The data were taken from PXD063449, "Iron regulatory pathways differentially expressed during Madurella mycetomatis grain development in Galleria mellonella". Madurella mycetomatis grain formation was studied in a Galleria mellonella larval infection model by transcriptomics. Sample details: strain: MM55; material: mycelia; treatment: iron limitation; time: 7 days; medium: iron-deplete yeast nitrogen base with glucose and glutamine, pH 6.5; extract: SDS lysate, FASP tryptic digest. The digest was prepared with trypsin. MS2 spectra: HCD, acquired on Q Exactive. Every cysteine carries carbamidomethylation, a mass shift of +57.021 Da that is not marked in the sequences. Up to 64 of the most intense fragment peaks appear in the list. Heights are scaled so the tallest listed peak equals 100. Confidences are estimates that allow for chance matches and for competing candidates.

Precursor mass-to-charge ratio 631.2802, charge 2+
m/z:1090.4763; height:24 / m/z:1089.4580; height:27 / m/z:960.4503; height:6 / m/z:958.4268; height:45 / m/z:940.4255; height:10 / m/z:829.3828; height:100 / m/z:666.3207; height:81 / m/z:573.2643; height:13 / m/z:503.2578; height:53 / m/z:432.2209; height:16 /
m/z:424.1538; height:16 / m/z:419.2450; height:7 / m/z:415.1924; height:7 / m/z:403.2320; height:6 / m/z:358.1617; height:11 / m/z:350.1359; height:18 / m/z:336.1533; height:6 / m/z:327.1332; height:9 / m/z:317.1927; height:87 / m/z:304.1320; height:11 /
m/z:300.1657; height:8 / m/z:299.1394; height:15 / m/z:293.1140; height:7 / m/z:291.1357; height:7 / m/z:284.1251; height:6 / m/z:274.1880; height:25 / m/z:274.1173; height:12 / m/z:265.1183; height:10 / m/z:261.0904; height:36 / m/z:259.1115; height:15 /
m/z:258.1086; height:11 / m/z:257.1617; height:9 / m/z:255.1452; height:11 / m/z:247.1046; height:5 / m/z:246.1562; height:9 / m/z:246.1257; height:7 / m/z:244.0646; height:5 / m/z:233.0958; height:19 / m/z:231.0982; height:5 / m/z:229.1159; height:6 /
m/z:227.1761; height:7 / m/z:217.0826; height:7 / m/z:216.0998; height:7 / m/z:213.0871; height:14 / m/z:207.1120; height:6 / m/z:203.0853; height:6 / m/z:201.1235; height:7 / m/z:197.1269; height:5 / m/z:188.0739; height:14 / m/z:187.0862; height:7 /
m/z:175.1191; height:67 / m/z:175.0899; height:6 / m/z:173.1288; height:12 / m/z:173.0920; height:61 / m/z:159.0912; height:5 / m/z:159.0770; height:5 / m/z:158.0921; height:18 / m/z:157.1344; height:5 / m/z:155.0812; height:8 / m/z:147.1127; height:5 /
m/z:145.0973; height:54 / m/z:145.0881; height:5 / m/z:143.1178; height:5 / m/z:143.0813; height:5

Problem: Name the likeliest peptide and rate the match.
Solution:
#1 TAMEYYADAAR: firm

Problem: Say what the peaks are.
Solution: y1 +R (175.12), y2 +A (246.16), y3 +A (317.19), y4 +D (432.22), y5 +A (503.26), y6 +Y (666.32), y7 +Y (829.38), y7²⁺ (415.19), y8 +E (958.43), y9 +M (1089.46), b2 +TA (173.09), b3 +M (304.13), y1-NH3 (158.09), y3-NH3 (300.17), b2-H2O (155.08), a2 (145.10), internal AA (143.08), internal AM-CO (175.09), internal AM (203.09), internal ME-CO (233.10), internal ADA (258.11), internal ME (261.09), internal EY-CO (265.12), internal EY (293.11), internal YY-CO (299.14), internal YY (327.13), internal YAD (350.14), internal MEY (424.15)

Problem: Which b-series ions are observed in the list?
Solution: b2 and b3.